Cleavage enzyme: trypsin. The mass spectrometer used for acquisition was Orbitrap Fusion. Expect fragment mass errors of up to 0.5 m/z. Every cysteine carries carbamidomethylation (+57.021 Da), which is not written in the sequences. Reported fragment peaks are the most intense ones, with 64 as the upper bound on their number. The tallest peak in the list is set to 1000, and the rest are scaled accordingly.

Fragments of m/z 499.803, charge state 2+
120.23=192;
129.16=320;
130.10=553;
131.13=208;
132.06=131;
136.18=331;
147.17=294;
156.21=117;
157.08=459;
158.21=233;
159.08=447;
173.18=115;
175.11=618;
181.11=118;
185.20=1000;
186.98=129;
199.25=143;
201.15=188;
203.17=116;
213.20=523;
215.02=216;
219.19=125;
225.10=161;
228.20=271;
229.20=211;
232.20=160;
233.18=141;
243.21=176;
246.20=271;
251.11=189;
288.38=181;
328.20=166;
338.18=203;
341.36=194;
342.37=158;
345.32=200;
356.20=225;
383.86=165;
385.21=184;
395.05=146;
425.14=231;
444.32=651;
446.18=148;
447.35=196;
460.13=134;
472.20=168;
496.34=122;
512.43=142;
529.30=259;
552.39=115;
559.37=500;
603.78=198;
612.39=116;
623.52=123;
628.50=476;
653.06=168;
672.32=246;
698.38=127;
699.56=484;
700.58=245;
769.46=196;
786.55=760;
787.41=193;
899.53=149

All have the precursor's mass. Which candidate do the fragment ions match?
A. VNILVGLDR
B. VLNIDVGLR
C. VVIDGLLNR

Final answer: B, VLNIDVGLR. Tally of matched b and y ions: 5 for A, 9 for B and 3 for C.

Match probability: 99%
Fragment matches: y1-H2O = 157.08 | y1 = 175.11 | a2 = 185.20 | b2 = 213.20 | y3 = 345.32 | y4 = 444.32 | y5 = 559.37 | y6 = 672.32 | y7-NH3 = 769.46 | y7 = 786.55 | y7 iso1 = 787.41 | y8 = 899.53